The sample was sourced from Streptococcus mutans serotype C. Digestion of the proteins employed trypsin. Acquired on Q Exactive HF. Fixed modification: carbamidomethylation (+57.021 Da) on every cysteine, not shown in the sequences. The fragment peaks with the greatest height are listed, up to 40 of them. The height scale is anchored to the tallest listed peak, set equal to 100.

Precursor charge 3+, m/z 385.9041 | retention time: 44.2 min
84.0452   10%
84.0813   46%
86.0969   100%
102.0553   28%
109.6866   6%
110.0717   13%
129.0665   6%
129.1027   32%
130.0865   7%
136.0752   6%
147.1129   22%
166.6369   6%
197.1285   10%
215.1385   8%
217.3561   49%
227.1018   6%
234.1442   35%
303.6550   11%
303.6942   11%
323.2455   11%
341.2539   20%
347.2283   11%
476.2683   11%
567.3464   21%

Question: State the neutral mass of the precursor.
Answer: Neutral mass = 3 × (m/z − 1.00728) = 1154.690 Da.

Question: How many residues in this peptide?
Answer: Length: 10 residues.

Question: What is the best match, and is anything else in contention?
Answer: KLVPEIELSK
Confidence in the match: confident, 99%

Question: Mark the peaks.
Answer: immonium E-H2O (84.0452); immonium K-NH3 (84.0813); immonium L/I (86.0969); immonium E (102.0553); y1-H2O (129.1027); y1-NH3 (130.0865); y1 (147.1129); int(VP) (197.1285); int(PE) (227.1018); y2 (234.1442); b3-H2O (323.2455); b3 (341.2539); y3 (347.2283); y4 (476.2683); b5 (567.3464)